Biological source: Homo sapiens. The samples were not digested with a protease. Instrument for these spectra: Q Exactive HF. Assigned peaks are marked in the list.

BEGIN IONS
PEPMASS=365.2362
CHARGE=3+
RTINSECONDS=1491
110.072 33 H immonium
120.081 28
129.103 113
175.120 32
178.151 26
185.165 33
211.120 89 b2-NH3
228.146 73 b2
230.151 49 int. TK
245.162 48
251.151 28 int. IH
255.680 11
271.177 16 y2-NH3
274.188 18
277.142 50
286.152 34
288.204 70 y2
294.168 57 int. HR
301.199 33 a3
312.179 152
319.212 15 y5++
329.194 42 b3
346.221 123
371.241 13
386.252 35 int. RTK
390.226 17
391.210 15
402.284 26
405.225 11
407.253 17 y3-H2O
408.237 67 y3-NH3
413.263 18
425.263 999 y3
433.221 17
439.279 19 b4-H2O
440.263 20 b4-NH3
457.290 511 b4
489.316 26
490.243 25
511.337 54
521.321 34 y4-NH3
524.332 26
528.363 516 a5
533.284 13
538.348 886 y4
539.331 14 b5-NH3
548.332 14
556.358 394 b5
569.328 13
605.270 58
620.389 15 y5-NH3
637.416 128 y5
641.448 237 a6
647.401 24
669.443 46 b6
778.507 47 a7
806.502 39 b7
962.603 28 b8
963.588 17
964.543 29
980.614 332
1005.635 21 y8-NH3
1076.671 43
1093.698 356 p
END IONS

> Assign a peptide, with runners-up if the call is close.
{"ARTKVIHRL": "99%"}

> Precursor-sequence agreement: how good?
Referenced to the computed m/z of 365.2366, the error is -1.1 ppm.

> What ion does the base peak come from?
The peak at m/z 425.263 is assigned to y3, which represents the last 3 residues (HRL), charge 1+.

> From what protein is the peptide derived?
Aromatic-L-amino-acid decarboxylase (DDC, P20711), residues 159 to 167.